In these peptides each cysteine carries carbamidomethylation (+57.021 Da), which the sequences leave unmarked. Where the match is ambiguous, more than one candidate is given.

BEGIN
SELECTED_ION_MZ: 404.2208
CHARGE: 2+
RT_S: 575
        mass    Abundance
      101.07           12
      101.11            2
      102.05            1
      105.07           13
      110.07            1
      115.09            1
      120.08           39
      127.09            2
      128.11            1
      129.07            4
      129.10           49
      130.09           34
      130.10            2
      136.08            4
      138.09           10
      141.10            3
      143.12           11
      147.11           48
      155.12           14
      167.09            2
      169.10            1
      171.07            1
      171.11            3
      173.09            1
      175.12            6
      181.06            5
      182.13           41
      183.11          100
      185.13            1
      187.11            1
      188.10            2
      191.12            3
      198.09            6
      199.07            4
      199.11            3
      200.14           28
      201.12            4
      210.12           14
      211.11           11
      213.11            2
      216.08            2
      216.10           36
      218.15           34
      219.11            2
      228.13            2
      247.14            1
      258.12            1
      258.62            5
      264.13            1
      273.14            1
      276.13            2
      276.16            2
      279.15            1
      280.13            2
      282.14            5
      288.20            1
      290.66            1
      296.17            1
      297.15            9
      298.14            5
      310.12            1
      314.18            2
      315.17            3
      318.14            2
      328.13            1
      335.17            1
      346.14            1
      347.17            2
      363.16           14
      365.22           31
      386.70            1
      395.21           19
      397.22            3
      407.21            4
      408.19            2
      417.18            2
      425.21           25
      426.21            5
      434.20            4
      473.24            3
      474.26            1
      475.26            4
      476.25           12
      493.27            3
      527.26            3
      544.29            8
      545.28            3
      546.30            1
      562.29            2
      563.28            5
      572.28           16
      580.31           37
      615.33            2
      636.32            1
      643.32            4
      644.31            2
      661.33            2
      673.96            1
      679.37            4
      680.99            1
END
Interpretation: QVSQFAK [high, 99%]
PTMs: none
Elemental formula: C36H58N10O11
Monoisotopic mass: 806.4287 Da
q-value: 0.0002
Order not shown by the fragments: none
Peak identities: 101.07 is a1 | 101.11 is imm. K | 120.08 is imm. F | 129.10 is y1-H2O | 130.09 is y1-NH3 | 147.11 is y1 | 169.10 is VS-H2O internal | 187.11 is VS internal | 188.10 is SQ-CO internal | 191.12 is FA-CO internal | 198.09 is SQ-H2O internal | 200.14 is a2 | 201.12 is y2-NH3 | 210.12 is b2-H2O | 211.11 is b2-NH3 | 216.10 is SQ internal | 218.15 is y2 | 219.11 is FA internal | 228.13 is b2 | 247.14 is y4 2+ | 276.13 is QF internal | 282.14 is y5-NH3 2+ | 290.66 is y5 2+ | 297.15 is b3-H2O | 298.14 is b3-NH3 | 315.17 is b3 | 347.17 is QFA internal | 363.16 is SQF internal | 365.22 is y3 | 395.21 is p-H2O 2+ | 425.21 is b4-H2O | 434.20 is SQFA internal | 475.26 is y4-H2O | 476.25 is y4-NH3 | 493.27 is y4 | 562.29 is y5-H2O | 563.28 is y5-NH3 | 572.28 is b5-H2O | 580.31 is y5 | 643.32 is b6-H2O | 661.33 is b6 | 679.37 is y6

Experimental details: Proteins were cut into peptides with trypsin. Acquired on Q Exactive HF with HCD.